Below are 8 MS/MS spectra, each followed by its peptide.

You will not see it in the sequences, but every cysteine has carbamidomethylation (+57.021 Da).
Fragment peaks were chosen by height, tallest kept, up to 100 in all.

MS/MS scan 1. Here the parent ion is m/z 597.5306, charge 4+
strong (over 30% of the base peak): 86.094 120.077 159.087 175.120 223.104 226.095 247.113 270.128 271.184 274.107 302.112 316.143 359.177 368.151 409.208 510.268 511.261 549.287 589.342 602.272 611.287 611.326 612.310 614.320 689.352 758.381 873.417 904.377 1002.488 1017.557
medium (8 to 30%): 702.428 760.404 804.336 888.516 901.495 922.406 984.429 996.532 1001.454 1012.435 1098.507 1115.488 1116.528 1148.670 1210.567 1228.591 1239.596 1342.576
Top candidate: SDIANILDWMLNQDFTTAYR
Conf.: 90%
Not ruled out: none
Bonds covered: 8 of 19 | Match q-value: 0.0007 | From protein: Replication factor C subunit 5 (RFC5, P40937) | Precursor neutral mass: 2386.093 Da
Identified fragments: 86.094 is Imm-L/I, 175.120 is y1, 359.177 is int MLN, 510.268 is y4, 611.326 is y5, 614.320 is b6, 758.381 is y6, 873.417 is y7, 984.429 is y8-NH3, 1001.454 is y8, 1098.507 is y9-NH3, 1210.567 is y10-H2O, 1228.591 is y10

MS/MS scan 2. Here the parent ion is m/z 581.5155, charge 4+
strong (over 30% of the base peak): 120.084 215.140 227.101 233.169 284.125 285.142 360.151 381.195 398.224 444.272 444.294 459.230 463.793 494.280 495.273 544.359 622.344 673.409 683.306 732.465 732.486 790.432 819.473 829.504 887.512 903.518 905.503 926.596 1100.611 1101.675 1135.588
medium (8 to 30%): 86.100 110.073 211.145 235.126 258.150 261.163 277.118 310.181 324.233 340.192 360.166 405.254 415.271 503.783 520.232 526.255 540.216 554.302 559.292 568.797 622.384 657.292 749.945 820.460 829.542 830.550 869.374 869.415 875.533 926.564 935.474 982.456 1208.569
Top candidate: EGNQEVPFDVPELWYEDEK
Conf.: 90%
Not ruled out: none
Bonds covered: 6 of 18 | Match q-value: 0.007 | From protein: Leucine-rich PPR motif-containing protein, mitochondrial (LRPPRC, P42704) | Precursor neutral mass: 2322.033 Da
Identified fragments: 86.100 is Imm-L/I, 120.084 is Imm-F, 258.150 is y2-H2O, 520.232 is y4, 540.216 is b5-H2O, 657.292 is b6, 683.306 is y5, 869.374 is y6, 982.456 is y7, 1208.569 is y9

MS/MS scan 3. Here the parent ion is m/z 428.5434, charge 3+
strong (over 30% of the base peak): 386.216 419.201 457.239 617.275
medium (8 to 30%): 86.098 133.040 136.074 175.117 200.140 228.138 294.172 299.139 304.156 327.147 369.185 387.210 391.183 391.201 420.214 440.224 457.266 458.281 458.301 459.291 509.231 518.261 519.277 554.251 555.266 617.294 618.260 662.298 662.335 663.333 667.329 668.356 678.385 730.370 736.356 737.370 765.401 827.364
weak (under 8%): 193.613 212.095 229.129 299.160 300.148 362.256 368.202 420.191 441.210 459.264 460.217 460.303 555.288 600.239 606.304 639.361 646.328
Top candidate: NIYYLCAPNR
Conf.: 99%
Not ruled out: none
Bonds covered: 7 of 9 | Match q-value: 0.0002 | From protein: Heat shock protein 75 kDa, mitochondrial (TRAP1, Q12931) | Precursor neutral mass: 1282.608 Da
Identified fragments: 86.098 is Imm-L/I, 136.074 is Imm-Y, 175.117 is y1, 193.613 is y3(2+), 200.140 is a2, 228.138 is b2, 229.129 is y4(2+), 368.202 is y3-H2O, 369.185 is y3-NH3, 386.216 is y3, 391.201 is b3, 440.224 is y4-NH3, 554.251 is b4, 617.275 is y5, 730.370 is y6, 827.364 is b6

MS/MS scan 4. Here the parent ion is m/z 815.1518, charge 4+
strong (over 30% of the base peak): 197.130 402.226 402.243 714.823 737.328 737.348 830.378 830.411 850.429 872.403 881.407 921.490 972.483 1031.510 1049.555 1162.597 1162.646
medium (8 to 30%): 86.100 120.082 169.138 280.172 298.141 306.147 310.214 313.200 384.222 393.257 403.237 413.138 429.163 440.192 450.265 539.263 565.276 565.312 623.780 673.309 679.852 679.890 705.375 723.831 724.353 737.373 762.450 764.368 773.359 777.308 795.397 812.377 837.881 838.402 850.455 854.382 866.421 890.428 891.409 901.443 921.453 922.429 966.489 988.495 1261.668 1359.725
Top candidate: DHCVQHLPDGSVTVESVLLQAAAPSEDPGTK
Conf.: 90%
Not ruled out: none
Bonds covered: 8 of 30 | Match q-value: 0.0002 | From protein: Integrator complex subunit 11 (INTS11, Q5TA45) | Precursor neutral mass: 3256.578 Da
Identified fragments: 384.222 is y4-H2O, 429.163 is int PSED, 673.309 is b12(2+), 714.823 is b13-H2O(2+), 723.831 is b13(2+), 764.368 is b14-H2O(2+), 773.359 is b14(2+), 777.308 is b6, 812.377 is y8-H2O, 830.378 is y8, 837.881 is b15(2+), 872.403 is b16-H2O(2+), 881.407 is b16(2+), 901.443 is y9, 922.429 is b17-NH3(2+)

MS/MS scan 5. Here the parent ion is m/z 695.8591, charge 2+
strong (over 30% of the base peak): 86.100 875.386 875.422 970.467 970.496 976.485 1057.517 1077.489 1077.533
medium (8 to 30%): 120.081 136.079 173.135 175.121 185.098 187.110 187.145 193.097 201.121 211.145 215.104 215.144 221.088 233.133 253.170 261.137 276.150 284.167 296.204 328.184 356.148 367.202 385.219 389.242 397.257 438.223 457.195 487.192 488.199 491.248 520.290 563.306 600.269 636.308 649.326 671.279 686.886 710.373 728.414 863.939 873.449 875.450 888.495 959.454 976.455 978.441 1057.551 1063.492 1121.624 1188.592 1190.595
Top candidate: TVDVYGHVTLMR
Conf.: 90%
Not ruled out: none
Bonds covered: 4 of 11 | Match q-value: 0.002 | From protein: Receptor-type tyrosine-protein phosphatase S (PTPRS, Q13332) | Precursor neutral mass: 1389.704 Da
Identified fragments: 175.121 is y1, 201.121 is b2, 520.290 is y4, 976.485 is y8, 1057.551 is y9-H2O, 1190.595 is y10

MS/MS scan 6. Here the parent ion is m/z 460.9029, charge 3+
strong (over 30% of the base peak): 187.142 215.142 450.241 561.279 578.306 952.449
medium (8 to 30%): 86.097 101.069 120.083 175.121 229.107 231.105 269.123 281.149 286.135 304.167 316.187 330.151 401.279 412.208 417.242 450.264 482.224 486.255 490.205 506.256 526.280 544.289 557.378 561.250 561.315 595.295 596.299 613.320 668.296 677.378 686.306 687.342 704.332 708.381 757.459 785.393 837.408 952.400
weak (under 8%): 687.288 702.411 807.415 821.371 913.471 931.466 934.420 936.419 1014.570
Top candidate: TLTIDCVQFQR
Conf.: 99%
Not ruled out: none
Bonds covered: 8 of 10 | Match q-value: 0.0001 | From protein: Carnitine O-palmitoyltransferase 2, mitochondrial (CPT2, P23786) | Precursor neutral mass: 1379.687 Da
Identified fragments: 86.097 is Imm-L/I, 120.083 is Imm-F, 175.121 is y1, 187.142 is a2, 215.142 is b2, 281.149 is y4-NH3(2+), 316.187 is b3, 450.241 is y3, 526.280 is b5-H2O, 544.289 is b5, 561.279 is y4-NH3, 578.306 is y4, 677.378 is y5, 686.306 is b6-H2O, 704.332 is b6, 785.393 is b7-H2O, 837.408 is y6, 931.466 is b8, 934.420 is y7-H2O, 952.449 is y7

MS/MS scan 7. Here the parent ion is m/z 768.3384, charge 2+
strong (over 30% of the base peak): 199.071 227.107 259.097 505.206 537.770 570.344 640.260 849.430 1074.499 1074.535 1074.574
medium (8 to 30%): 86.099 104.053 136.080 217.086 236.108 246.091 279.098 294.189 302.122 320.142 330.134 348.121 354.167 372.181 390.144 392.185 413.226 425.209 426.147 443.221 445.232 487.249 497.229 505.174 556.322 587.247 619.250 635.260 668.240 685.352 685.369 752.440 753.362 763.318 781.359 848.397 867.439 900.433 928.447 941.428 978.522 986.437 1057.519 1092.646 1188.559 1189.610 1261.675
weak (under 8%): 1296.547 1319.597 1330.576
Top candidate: [Acetyl]-SSMNPEYDYLFK
Conf.: 90%
Not ruled out: none
Bonds covered: 4 of 11 | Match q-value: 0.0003 | From protein: Ras-related protein Rab-1A (RAB1A, P62820) | Precursor neutral mass: 1534.662 Da
Identified fragments: 86.099 is Imm-L/I, 104.053 is Imm-M, 199.071 is b2-H2O, 217.086 is b2, 348.121 is b3, 537.770 is y8(2+), 685.352 is y5, 1074.499 is y8, 1188.559 is y9, 1319.597 is y10

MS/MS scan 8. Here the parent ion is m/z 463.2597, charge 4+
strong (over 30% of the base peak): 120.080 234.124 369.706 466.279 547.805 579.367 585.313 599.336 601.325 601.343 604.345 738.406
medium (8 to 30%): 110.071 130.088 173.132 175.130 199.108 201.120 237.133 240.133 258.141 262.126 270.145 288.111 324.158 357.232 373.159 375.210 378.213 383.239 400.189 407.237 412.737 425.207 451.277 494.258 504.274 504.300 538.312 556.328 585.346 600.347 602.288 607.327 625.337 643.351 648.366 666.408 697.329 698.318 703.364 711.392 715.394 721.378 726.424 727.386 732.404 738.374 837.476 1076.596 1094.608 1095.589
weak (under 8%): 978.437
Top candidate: AGLGSGLSLSGLVHPELSR
Conf.: 90%
Not ruled out: none
Bonds covered: 7 of 18 | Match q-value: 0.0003 | From protein: Very long-chain specific acyl-CoA dehydrogenase, mitochondrial (ACADVL, P49748) | Precursor neutral mass: 1849.010 Da
Identified fragments: 110.071 is Imm-H, 357.232 is y3-H2O, 369.706 is y6(2+), 425.207 is b6-H2O, 504.274 is y4, 538.312 is b7-H2O, 547.805 is y10(2+), 601.325 is y5, 604.345 is y11(2+), 625.337 is b14(2+), 643.351 is b8, 721.378 is y6-NH3, 738.406 is b16(2+), 837.476 is y7, 1076.596 is y10-H2O, 1094.608 is y10

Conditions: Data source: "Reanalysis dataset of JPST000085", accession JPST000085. Sample source (organism): Homo sapiens. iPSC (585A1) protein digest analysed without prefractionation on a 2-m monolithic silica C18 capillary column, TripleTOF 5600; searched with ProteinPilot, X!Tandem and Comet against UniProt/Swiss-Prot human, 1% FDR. Enzyme: trypsin. Instrument: TripleTOF 5600.